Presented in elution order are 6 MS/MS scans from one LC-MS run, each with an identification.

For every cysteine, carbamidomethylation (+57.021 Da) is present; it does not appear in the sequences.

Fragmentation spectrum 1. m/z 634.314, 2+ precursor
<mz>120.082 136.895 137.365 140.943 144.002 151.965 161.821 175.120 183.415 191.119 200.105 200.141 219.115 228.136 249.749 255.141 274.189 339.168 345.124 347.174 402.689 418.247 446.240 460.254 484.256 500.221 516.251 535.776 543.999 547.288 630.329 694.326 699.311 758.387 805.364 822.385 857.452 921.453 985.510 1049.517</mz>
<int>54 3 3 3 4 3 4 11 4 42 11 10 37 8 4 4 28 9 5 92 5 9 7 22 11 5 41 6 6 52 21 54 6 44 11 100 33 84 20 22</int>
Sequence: FAQVQM(+15.99)SGEVR [high, 99%]
Ions assigned:
- immonium F, 120.082
- y1, 175.120
- a2, 191.119
- internal AQ, 200.105
- internal QV-CO, 200.141
- b2, 219.115
- internal QV, 228.136
- y2, 274.189
- b3, 347.174
- y7-H2O++, 402.689
- a4, 418.247
- b4, 446.240
- y4, 460.254
- y9-H2O++, 516.251
- y5, 547.288
- y6-CH4SO, 630.329
- y6, 694.326
- y7-CH4SO, 758.387
- y7-NH3, 805.364
- y7, 822.385
- y8-CH4SO, 857.452
- y8, 921.453
- y9-CH4SO, 985.510
- y9, 1049.517

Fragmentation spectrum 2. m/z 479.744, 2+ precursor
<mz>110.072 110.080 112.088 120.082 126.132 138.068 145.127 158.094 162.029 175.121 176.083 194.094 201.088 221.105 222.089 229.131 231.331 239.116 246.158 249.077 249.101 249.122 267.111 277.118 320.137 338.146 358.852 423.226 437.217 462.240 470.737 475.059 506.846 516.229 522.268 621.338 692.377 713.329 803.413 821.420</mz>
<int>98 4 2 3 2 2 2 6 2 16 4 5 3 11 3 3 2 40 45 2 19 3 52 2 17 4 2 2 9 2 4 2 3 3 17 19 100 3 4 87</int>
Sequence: HEAVFEAR [high, 99%]
Ions assigned:
- immonium H, 110.072
- immonium R-NH3, 112.088
- immonium F, 120.082
- y1-NH3, 158.094
- y1, 175.121
- internal EA, 201.088
- y2-NH3, 229.131
- a2, 239.116
- y2, 246.158
- b2-H2O, 249.101
- b2, 267.111
- internal FE, 277.118
- b3-H2O, 320.137
- b3, 338.146
- b4, 437.217
- prec-H2O++, 470.737
- y4, 522.268
- y5, 621.338
- y6, 692.377
- b6, 713.329
- y7-H2O, 803.413
- y7, 821.420

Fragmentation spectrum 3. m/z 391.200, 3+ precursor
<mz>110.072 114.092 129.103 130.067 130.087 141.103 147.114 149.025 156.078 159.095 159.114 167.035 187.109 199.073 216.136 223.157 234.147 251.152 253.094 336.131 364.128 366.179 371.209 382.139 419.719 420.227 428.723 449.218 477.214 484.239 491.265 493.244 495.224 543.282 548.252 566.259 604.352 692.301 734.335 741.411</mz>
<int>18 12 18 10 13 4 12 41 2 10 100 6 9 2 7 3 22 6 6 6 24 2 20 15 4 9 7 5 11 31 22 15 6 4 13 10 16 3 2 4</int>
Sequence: SVEDHLAWSK [high, 99%]
Ions assigned:
- immonium H, 110.072
- y1-H2O, 129.103
- y1-NH3, 130.087
- y1, 147.114
- immonium W, 159.095
- a2, 159.114
- b2, 187.109
- y2-H2O, 216.136
- internal HL-CO, 223.157
- y2, 234.147
- internal HL, 251.152
- internal DH, 253.094
- internal EDH-H2O, 364.128
- internal DHL, 366.179
- y6++, 371.209
- internal EDH, 382.139
- y7-H2O++, 419.719
- y3, 420.227
- y7++, 428.723
- y8-H2O++, 484.239
- y4, 491.265
- y8++, 493.244
- internal EDHL, 495.224
- y5, 604.352
- y6, 741.411

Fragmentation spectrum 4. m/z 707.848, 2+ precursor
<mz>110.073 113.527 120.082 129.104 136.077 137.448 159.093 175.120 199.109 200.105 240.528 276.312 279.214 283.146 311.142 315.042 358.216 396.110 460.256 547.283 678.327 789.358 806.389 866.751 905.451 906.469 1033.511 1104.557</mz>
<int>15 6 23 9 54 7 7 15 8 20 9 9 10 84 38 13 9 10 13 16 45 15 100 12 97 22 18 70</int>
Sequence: YFAQVQMSGEVR [high, 99%]
Ions assigned:
- immonium F, 120.082
- immonium Y, 136.077
- y1, 175.120
- internal AQ, 200.105
- a2, 283.146
- b2, 311.142
- y4, 460.256
- y5, 547.283
- y6, 678.327
- y7-NH3, 789.358
- y7, 806.389
- y8, 905.451
- y9, 1033.511
- y10, 1104.557

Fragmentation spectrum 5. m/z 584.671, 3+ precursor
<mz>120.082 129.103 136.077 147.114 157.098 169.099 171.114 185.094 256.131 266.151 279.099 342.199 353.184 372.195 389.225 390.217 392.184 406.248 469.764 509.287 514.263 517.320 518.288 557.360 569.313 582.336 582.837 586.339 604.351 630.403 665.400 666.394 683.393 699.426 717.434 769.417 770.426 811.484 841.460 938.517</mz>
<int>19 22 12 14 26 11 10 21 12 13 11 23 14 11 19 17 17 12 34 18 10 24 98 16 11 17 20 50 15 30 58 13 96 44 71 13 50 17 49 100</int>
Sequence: KQFLISPPASPPVGWK [high, 99%]
Ions assigned:
- immonium F, 120.082
- y1-H2O, 129.103
- y1, 147.114
- internal VG, 157.098
- internal PA, 169.099
- internal SP, 185.094
- internal PAS, 256.131
- internal PPA, 266.151
- y6++, 342.199
- internal SPPA, 353.184
- internal QFL, 389.225
- y3, 390.217
- y9++, 469.764
- y10-H2O++, 509.287
- b4, 517.320
- y10++, 518.288
- y5-NH3, 569.313
- y5, 586.339
- b5, 630.403
- y6, 683.393
- b6-H2O, 699.426
- b6, 717.434
- y7, 770.426
- y8, 841.460
- y9, 938.517

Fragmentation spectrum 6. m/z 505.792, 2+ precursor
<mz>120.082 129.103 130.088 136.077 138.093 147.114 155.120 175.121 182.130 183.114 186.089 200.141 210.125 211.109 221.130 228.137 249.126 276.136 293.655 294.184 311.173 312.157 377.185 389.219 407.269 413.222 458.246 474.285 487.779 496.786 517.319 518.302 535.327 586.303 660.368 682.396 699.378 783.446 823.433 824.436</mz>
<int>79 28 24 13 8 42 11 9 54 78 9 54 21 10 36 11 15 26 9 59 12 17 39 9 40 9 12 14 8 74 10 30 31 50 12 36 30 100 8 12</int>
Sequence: QVTFQLFK [high, 99%]
Ions assigned:
- immonium F, 120.082
- y1-H2O, 129.103
- y1-NH3, 130.088
- y1, 147.114
- a2, 200.141
- b2-H2O, 210.125
- b2-NH3, 211.109
- internal TF-CO, 221.130
- b2, 228.137
- internal TF, 249.126
- internal FQ, 276.136
- y2, 294.184
- b3-H2O, 311.173
- b3-NH3, 312.157
- internal TFQ, 377.185
- internal FQL, 389.219
- y3, 407.269
- b4-H2O, 458.246
- prec-H2O++, 496.786
- y4-H2O, 517.319
- y4-NH3, 518.302
- y4, 535.327
- b5-H2O, 586.303
- y5, 682.396
- y6, 783.446

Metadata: Organism: Homo sapiens. Fragmentation used: HCD.